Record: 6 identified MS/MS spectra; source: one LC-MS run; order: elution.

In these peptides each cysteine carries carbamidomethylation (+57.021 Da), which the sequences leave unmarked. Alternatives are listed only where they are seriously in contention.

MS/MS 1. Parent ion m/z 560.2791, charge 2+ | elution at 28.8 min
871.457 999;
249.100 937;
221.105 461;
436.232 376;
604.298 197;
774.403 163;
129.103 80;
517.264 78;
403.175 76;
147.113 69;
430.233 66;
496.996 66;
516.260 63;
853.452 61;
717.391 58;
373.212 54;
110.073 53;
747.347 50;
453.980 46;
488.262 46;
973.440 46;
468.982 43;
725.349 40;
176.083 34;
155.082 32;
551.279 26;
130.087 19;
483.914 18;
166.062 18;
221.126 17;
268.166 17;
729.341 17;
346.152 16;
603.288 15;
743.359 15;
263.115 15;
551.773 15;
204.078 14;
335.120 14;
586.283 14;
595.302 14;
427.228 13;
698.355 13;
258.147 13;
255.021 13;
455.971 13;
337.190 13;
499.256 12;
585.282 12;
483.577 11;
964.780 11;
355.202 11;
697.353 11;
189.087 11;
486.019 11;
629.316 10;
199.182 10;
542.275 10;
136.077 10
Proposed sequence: [Gln->pyro-Glu]-QHPGLSSGPEK
Est. probability: 99%
Other candidates: -
Mods: cyclisation to pyroglutamate on the N-terminus
Chemical formula: C48H74N14O17
Species: Homo sapiens
Neutral mass: 1118.544 Da
Assignments:
871.457 999 [y9];
249.100 937 [b2];
221.105 461 [a2];
436.232 376 [y9(2+)];
604.298 197 [y6];
774.403 163 [y8];
129.103 80 [y1-H2O];
517.264 78 [y5];
403.175 76 [b4];
147.113 69 [y1];
430.233 66 [y4];
496.996 66 [unknown];
516.260 63 [b5];
853.452 61 [y9-H2O];
717.391 58 [unknown];
373.212 54 [y3];
110.073 53 [immonium H];
747.347 50 [b8];
453.980 46 [unknown];
488.262 46 [a5];
973.440 46 [b10];
468.982 43 [unknown];
725.349 40 [unknown];
176.083 34 [unknown];
155.082 32 [PG internal];
551.279 26 [unknown];
130.087 19 [y1-NH3];
483.914 18 [unknown];
166.062 18 [unknown];
221.126 17 [unknown];
268.166 17 [PGL internal];
729.341 17 [b8-H2O];
346.152 16 [b3];
603.288 15 [b6];
743.359 15 [unknown];
263.115 15 [unknown];
551.773 15 [unknown];
204.078 14 [unknown];
335.120 14 [unknown];
586.283 14 [y6-H2O];
595.302 14 [unknown];
427.228 13 [y9-H2O(2+)];
698.355 13 [unknown];
258.147 13 [y2-H2O];
255.021 13 [unknown];
455.971 13 [unknown];
337.190 13 [unknown];
499.256 12 [y5-H2O];
585.282 12 [b6-H2O];
483.577 11 [unknown];
964.780 11 [unknown];
355.202 11 [y3-H2O];
697.353 11 [unknown];
189.087 11 [unknown];
486.019 11 [unknown];
629.316 10 [unknown];
199.182 10 [unknown];
542.275 10 [unknown];
136.077 10 [unknown]

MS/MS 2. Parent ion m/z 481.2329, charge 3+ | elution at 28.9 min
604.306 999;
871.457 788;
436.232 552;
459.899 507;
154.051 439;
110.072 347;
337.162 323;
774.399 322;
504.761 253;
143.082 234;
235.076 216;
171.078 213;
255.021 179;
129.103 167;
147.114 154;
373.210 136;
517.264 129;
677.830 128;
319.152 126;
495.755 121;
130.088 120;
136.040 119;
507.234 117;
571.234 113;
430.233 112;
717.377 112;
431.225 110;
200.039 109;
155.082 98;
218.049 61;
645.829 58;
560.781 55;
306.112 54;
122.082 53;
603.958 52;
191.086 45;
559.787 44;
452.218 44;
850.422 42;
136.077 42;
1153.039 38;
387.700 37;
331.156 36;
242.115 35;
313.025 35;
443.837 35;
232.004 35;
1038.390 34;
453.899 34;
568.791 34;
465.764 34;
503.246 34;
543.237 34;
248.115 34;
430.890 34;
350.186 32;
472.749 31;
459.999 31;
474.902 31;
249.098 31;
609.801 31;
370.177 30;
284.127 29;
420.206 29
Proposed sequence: SM[Oxidation]AQHPGLSSGPEK
Est. probability: 99%
Other candidates: -
Mods: oxidation on M2
Chemical formula: C59H96N18O22S
Species: Homo sapiens
Neutral mass: 1440.677 Da
Assignments:
604.306 999 [y12(2+)];
871.457 788 [y9];
436.232 552 [y9(2+)];
459.899 507 [precursor-CH4SO(3+)];
154.051 439 [unknown];
110.072 347 [immonium H];
337.162 323 [AQH internal];
774.399 322 [y8];
504.761 253 [y10(2+)];
143.082 234 [unknown];
235.076 216 [b2];
171.078 213 [b2-CH4SO];
255.021 179 [unknown];
129.103 167 [y1-H2O];
147.114 154 [y1];
373.210 136 [y3];
517.264 129 [y5];
677.830 128 [y13(2+)];
319.152 126 [unknown];
495.755 121 [y10-H2O(2+)];
130.088 120 [y1-NH3];
136.040 119 [unknown];
507.234 117 [b5-CH4SO];
571.234 113 [b5];
430.233 112 [y4];
717.377 112 [y7];
431.225 110 [unknown];
200.039 109 [unknown];
155.082 98 [PG internal];
218.049 61 [unknown];
645.829 58 [y13-CH4SO(2+)];
560.781 55 [unknown];
306.112 54 [b3];
122.082 53 [unknown];
603.958 52 [unknown];
191.086 45 [unknown];
559.787 44 [y11-H2O(2+)];
452.218 44 [y13(3+)];
850.422 42 [unknown];
136.077 42 [unknown];
1153.039 38 [unknown];
387.700 37 [y8(2+)];
331.156 36 [unknown];
242.115 35 [b3-CH4SO];
313.025 35 [unknown];
443.837 35 [unknown];
232.004 35 [unknown];
1038.390 34 [unknown];
453.899 34 [unknown];
568.791 34 [y11(2+)];
465.764 34 [unknown];
503.246 34 [unknown];
543.237 34 [a5];
248.115 34 [unknown];
430.890 34 [unknown];
350.186 32 [y7-H2O(2+)];
472.749 31 [unknown];
459.999 31 [unknown];
474.902 31 [unknown];
249.098 31 [unknown];
609.801 31 [unknown];
370.177 30 [unknown];
284.127 29 [GPE internal];
420.206 29 [unknown]

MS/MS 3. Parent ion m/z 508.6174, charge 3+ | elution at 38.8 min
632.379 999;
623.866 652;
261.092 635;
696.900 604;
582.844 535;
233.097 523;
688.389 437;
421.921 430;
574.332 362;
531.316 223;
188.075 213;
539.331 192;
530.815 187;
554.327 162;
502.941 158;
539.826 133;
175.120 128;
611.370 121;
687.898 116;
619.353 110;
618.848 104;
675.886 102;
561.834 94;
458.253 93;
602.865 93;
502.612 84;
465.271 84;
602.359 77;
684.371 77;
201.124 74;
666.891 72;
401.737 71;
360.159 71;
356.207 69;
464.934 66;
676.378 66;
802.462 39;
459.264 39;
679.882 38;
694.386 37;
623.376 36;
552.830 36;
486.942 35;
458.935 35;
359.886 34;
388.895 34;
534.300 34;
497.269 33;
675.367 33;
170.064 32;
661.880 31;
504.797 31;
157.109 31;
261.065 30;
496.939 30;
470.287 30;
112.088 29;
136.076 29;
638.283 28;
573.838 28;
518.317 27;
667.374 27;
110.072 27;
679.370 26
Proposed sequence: MEVSPLRPRPWR
Est. probability: 99%
Other candidates: -
Mods: none
Chemical formula: C68H110N22O16S
Species: Homo sapiens
Neutral mass: 1522.830 Da
Assignments:
632.379 999 [y10(2+)];
623.866 652 [y10-NH3(2+)];
261.092 635 [b2];
696.900 604 [y11(2+)];
582.844 535 [y9(2+)];
233.097 523 [a2];
688.389 437 [y11-NH3(2+)];
421.921 430 [y10(3+)];
574.332 362 [y9-NH3(2+)];
531.316 223 [y8-NH3(2+) M+1];
188.075 213 [unknown];
539.331 192 [y8(2+)];
530.815 187 [y8-NH3(2+)];
554.327 162 [unknown];
502.941 158 [precursor-NH3(3+)];
539.826 133 [unknown];
175.120 128 [y1];
611.370 121 [unknown];
687.898 116 [y11-H2O(2+)];
619.353 110 [unknown];
618.848 104 [unknown];
675.886 102 [unknown];
561.834 94 [unknown];
458.253 93 [y3];
602.865 93 [unknown];
502.612 84 [precursor-H2O(3+)];
465.271 84 [y11(3+) M+1];
602.359 77 [unknown];
684.371 77 [unknown];
201.124 74 [unknown];
666.891 72 [unknown];
401.737 71 [unknown];
360.159 71 [b3];
356.207 69 [y5(2+)];
464.934 66 [y11(3+)];
676.378 66 [unknown];
802.462 39 [unknown];
459.264 39 [unknown];
679.882 38 [unknown];
694.386 37 [y5-NH3];
623.376 36 [y10-H2O(2+)];
552.830 36 [unknown];
486.942 35 [unknown];
458.935 35 [unknown];
359.886 34 [unknown];
388.895 34 [unknown];
534.300 34 [unknown];
497.269 33 [unknown];
675.367 33 [b11(2+)];
170.064 32 [unknown];
661.880 31 [unknown];
504.797 31 [unknown];
157.109 31 [y1-H2O];
261.065 30 [unknown];
496.939 30 [unknown];
470.287 30 [unknown];
112.088 29 [immonium R-NH3];
136.076 29 [unknown];
638.283 28 [unknown];
573.838 28 [y9-H2O(2+)];
518.317 27 [unknown];
667.374 27 [unknown];
110.072 27 [unknown];
679.370 26 [unknown]

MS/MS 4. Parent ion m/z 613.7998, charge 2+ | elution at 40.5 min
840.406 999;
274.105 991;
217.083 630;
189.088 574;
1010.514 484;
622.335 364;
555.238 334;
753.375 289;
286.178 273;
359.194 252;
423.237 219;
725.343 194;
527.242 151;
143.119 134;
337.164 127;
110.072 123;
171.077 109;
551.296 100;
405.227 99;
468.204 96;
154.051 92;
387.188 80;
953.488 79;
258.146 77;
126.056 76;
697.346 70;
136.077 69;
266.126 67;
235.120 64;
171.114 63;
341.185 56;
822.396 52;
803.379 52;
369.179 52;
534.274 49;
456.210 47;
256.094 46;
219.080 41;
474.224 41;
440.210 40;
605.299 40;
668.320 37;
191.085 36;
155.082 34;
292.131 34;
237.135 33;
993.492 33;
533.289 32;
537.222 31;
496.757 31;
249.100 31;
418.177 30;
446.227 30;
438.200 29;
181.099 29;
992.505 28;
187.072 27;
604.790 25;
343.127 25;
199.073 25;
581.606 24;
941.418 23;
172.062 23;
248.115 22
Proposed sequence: SEGLSMAQHPGL
Est. probability: 99%
Other candidates: -
Mods: none
Chemical formula: C51H83N15O18S
Species: Homo sapiens
Neutral mass: 1225.585 Da
Assignments:
840.406 999 [y8];
274.105 991 [b3];
217.083 630 [b2];
189.088 574 [a2];
1010.514 484 [y10];
622.335 364 [y6];
555.238 334 [unknown];
753.375 289 [y7];
286.178 273 [y3];
359.194 252 [a4];
423.237 219 [y4];
725.343 194 [unknown];
527.242 151 [unknown];
143.119 134 [unknown];
337.164 127 [AQH internal];
110.072 123 [immonium H];
171.077 109 [unknown];
551.296 100 [y5];
405.227 99 [y4-H2O];
468.204 96 [MAQH internal];
154.051 92 [unknown];
387.188 80 [b4];
953.488 79 [y9];
258.146 77 [GLS internal];
126.056 76 [unknown];
697.346 70 [unknown];
136.077 69 [unknown];
266.126 67 [QH internal];
235.120 64 [HP internal];
171.114 63 [y2-H2O];
341.185 56 [unknown];
822.396 52 [y8-H2O];
803.379 52 [unknown];
369.179 52 [b4-H2O];
534.274 49 [y5-NH3];
456.210 47 [b5-H2O];
256.094 46 [b3-H2O];
219.080 41 [SM internal];
474.224 41 [b5];
440.210 40 [unknown];
605.299 40 [unknown];
668.320 37 [unknown];
191.085 36 [SM-CO internal];
155.082 34 [PG internal];
292.131 34 [unknown];
237.135 33 [unknown];
993.492 33 [y10-NH3];
533.289 32 [unknown];
537.222 31 [unknown];
496.757 31 [y10-H2O(2+)];
249.100 31 [unknown];
418.177 30 [SMAQ internal];
446.227 30 [a5];
438.200 29 [unknown];
181.099 29 [unknown];
992.505 28 [y10-H2O];
187.072 27 [EG internal];
604.790 25 [precursor-H2O(2+)];
343.127 25 [unknown];
199.073 25 [b2-H2O];
581.606 24 [unknown];
941.418 23 [b9];
172.062 23 [unknown];
248.115 22 [unknown]

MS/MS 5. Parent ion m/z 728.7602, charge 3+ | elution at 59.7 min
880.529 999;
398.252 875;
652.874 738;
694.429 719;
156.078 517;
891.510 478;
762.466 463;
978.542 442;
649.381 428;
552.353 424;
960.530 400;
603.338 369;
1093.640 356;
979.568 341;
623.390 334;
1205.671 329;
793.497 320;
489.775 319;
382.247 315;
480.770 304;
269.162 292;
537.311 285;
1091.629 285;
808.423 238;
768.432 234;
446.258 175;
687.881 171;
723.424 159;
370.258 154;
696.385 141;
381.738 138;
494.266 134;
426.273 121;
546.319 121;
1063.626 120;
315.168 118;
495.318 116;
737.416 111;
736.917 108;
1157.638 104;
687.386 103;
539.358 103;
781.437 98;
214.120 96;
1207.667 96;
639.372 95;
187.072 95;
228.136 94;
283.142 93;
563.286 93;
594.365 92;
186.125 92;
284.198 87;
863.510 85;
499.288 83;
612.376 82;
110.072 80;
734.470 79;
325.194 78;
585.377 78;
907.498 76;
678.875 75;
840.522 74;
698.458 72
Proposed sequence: RQLPPGLESLNVSVAAGILLH
Est. probability: 99%
Other candidates: -
Mods: none
Chemical formula: C98H166N28O28
Species: Homo sapiens
Neutral mass: 2183.259 Da
Assignments:
880.529 999 [y9];
398.252 875 [b3];
652.874 738 [b12(2+)];
694.429 719 [y7];
156.078 517 [y1];
891.510 478 [b8];
762.466 463 [b7];
978.542 442 [b9];
649.381 428 [b6];
552.353 424 [y5];
960.530 400 [b9-H2O];
603.338 369 [b11(2+)];
1093.640 356 [y11];
979.568 341 [unknown];
623.390 334 [y6];
1205.671 329 [b11];
793.497 320 [y8];
489.775 319 [b9(2+)];
382.247 315 [y3];
480.770 304 [b9-H2O(2+)];
269.162 292 [y2];
537.311 285 [b10-H2O(2+)];
1091.629 285 [b10];
808.423 238 [unknown];
768.432 234 [unknown];
446.258 175 [b8(2+)];
687.881 171 [b13-NH3(2+)];
723.424 159 [unknown];
370.258 154 [a3];
696.385 141 [b13(2+)];
381.738 138 [b7(2+)];
494.266 134 [PPGLE internal];
426.273 121 [unknown];
546.319 121 [b10(2+)];
1063.626 120 [a10];
315.168 118 [SLN internal];
495.318 116 [unknown];
737.416 111 [b14-NH3(2+)];
736.917 108 [b14-H2O(2+)];
1157.638 104 [unknown];
687.386 103 [b13-H2O(2+)];
539.358 103 [unknown];
781.437 98 [b15(2+)];
214.120 96 [NV internal];
1207.667 96 [unknown];
639.372 95 [unknown];
187.072 95 [unknown];
228.136 94 [LN internal];
283.142 93 [unknown];
563.286 93 [unknown];
594.365 92 [unknown];
186.125 92 [NV-CO internal];
284.198 87 [GIL internal];
863.510 85 [a8];
499.288 83 [unknown];
612.376 82 [unknown];
110.072 80 [immonium H];
734.470 79 [a7];
325.194 78 [b6(2+)];
585.377 78 [unknown];
907.498 76 [unknown];
678.875 75 [unknown];
840.522 74 [unknown];
698.458 72 [unknown]

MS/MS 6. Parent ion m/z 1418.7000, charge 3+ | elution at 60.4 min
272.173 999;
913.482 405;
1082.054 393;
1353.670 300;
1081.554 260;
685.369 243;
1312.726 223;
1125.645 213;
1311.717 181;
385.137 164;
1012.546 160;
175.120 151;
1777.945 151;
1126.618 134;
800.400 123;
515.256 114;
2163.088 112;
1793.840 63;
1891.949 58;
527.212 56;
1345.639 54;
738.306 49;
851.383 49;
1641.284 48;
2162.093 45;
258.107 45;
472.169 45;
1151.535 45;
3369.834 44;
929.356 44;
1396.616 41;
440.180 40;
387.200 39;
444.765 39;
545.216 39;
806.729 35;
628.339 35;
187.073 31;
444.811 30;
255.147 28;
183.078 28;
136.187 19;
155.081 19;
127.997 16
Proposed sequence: [Carbamyl]-MEVSPLRPRPWREAGEASPGDDPQQLWLVLDGIQDPR
Est. probability: 90%
Other candidates: -
Mods: carbamylation on the N-terminus
Chemical formula: C186H289N55O58S
Species: Homo sapiens
Neutral mass: 4253.078 Da
Assignments:
272.173 999 [y2];
913.482 405 [y8];
1082.054 393 [y19(2+) M+1];
1353.670 300 [y25(2+)];
1081.554 260 [y19(2+)];
685.369 243 [y6];
1312.726 223 [y11 M+1];
1125.645 213 [y10];
1311.717 181 [y11];
385.137 164 [PGDD internal];
1012.546 160 [y9];
175.120 151 [y1];
1777.945 151 [y15];
1126.618 134 [unknown];
800.400 123 [y7];
515.256 114 [y4];
2163.088 112 [y19 M+1];
1793.840 63 [unknown];
1891.949 58 [unknown];
527.212 56 [unknown];
1345.639 54 [unknown];
738.306 49 [unknown];
851.383 49 [unknown];
1641.284 48 [unknown];
2162.093 45 [y19];
258.107 45 [unknown];
472.169 45 [unknown];
1151.535 45 [unknown];
3369.834 44 [unknown];
929.356 44 [unknown];
1396.616 41 [unknown];
440.180 40 [unknown];
387.200 39 [y3];
444.765 39 [unknown];
545.216 39 [unknown];
806.729 35 [unknown];
628.339 35 [y5];
187.073 31 [GE internal];
444.811 30 [unknown];
255.147 28 [y2-NH3];
183.078 28 [unknown];
136.187 19 [unknown];
155.081 19 [PG internal];
127.997 16 [unknown]

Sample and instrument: The sample under study is from Homo sapiens. Precursors were fragmented using HCD.